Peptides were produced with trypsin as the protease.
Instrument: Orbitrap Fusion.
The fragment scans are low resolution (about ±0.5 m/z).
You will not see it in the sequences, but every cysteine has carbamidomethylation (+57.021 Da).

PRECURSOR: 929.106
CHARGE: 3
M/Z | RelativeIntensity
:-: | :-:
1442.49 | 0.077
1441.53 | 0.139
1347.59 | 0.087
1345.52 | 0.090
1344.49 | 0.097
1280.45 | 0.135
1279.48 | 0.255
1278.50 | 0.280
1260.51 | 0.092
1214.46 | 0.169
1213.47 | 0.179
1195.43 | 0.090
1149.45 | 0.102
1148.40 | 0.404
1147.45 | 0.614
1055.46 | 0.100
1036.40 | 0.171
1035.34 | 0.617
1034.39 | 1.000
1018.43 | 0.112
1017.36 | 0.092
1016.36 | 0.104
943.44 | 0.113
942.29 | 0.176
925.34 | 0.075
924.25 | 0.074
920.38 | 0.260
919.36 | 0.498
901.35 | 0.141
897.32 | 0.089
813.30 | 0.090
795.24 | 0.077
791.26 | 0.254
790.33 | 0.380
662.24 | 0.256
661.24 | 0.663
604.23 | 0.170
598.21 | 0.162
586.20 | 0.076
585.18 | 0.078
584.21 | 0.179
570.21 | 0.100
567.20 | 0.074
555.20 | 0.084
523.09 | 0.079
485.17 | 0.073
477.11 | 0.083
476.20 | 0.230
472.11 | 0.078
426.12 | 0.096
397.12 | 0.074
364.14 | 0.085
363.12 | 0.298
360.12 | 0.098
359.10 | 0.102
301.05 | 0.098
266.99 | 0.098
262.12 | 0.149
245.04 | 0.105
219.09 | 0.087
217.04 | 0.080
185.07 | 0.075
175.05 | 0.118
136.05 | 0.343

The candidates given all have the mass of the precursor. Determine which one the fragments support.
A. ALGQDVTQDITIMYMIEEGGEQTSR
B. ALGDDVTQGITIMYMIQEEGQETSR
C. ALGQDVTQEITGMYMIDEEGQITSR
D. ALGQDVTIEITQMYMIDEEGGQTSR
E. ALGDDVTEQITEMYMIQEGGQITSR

Option: C; peptide: ALGQDVTQEITGMYMIDEEGQITSR. b and y ions with a match: 7 for A, 5 for B, 20 for C, 6 for D and 9 for E.

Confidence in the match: 99%
Fragment annotation:
- imm Y, 136.05
- y1, 175.05
- b2, 185.07
- y2-NH3, 245.04
- y2, 262.12
- y3, 363.12
- y3 isotope, 364.14
- y4, 476.20
- y4 isotope, 477.11
- b5, 485.17
- b6-NH3, 567.20
- b6, 584.21
- b6 isotope, 585.18
- b12-H2O^2+, 598.21
- y5, 604.23
- y6, 661.24
- y6 isotope, 662.24
- y7, 790.33
- b8-H2O, 795.24
- b8, 813.30
- y8-H2O, 901.35
- y8, 919.36
- y8 isotope, 920.38
- b9, 942.29
- b9 isotope, 943.44
- y9-H2O, 1016.36
- y9, 1034.39
- y9 isotope, 1035.34
- b10, 1055.46
- y10, 1147.45
- y10 isotope, 1148.40
- b12, 1213.47
- b12 isotope, 1214.46
- y11-H2O, 1260.51
- y11, 1278.50
- y11 isotope, 1279.48
- b13, 1344.49
- b13 isotope, 1345.52
- y12, 1441.53
- y12 isotope, 1442.49